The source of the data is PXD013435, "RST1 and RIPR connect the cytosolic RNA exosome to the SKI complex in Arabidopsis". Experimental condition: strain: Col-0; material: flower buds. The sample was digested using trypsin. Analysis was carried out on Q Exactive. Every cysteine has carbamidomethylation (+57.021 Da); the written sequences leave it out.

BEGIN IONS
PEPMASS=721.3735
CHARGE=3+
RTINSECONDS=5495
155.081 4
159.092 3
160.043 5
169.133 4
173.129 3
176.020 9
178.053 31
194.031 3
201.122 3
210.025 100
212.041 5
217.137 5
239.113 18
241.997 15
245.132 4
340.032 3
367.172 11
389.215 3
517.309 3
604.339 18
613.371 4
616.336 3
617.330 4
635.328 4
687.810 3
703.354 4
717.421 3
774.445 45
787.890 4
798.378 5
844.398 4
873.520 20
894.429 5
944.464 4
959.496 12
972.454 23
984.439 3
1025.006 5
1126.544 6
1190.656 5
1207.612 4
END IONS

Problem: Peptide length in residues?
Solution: It contains 20 residues.

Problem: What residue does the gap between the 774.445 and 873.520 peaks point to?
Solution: That is a gap of 99.075, so it matches valine (V) (residue mass 99.068).

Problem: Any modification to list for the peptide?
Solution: No modifications to list.

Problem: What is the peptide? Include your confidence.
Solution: IMAERENQPGYVGLSSAIAR, probability 99%

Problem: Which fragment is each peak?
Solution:
517.309: y5
604.339: y6
717.421: y7
774.445: y8
873.520: y9
1190.656: y12
959.496: y18++
1025.006: y19++
245.132: b2
844.398: b7
972.454: b8
1126.544: b10
217.137: a2
944.464: a8

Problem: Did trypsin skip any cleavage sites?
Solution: 1 (after R5).